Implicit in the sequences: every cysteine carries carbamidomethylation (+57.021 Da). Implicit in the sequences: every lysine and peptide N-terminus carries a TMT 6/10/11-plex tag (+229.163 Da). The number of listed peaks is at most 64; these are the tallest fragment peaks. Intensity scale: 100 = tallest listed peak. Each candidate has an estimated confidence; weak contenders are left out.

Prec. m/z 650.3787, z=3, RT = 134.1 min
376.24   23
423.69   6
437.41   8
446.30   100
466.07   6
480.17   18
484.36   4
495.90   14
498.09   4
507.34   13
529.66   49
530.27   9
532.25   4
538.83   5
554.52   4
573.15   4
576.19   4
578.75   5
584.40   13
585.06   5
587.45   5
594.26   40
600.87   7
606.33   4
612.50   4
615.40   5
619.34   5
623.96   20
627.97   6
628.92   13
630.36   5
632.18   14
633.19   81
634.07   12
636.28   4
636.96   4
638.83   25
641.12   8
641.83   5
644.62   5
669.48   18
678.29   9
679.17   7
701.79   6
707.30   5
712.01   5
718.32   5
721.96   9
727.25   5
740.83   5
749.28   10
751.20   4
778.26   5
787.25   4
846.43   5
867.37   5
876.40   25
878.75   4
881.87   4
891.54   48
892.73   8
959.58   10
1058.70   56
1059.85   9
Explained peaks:
mz,ion
376.24,y1+
507.34,y2+
594.26,y3+
707.30,y4+
891.54,y6+
446.30,y6++
495.90,y7++
600.87,y9++
749.28,b5+
846.43,b6+
959.58,b7+
480.17,b7++
1058.70,b8+
529.66,b8++
678.29,b11++
721.96,b12++
669.48,b11-H2O++
892.73,y6+ 13C
1059.85,b8+ 13C
Rank 1: YGAIDPLVPSISMK, 99%
Modified residues: only the fixed ones
Elemental formula: C84[13C]8H151N17[15N]2O24S
Calculated monoisotopic mass: 1948.1109 Da
Precursor error: +1.7 ppm
Bonds covered: 8 of 13
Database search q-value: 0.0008
Protein's organism: Paratrimastix pyriformis
Stretches of unproven order: Y1-D5, P9-S10

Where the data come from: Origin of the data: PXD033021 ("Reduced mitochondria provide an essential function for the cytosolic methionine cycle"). Material from Paratrimastix pyriformis was analysed. Sample conditions: material: cells; tmt channels: differential centrifugation subcellular fractions (LOPIT). The protein sample was treated with trypsin for digestion. Instrument and fragmentation method: Orbitrap Fusion, CID. Expect fragment mass errors of up to 0.5 m/z.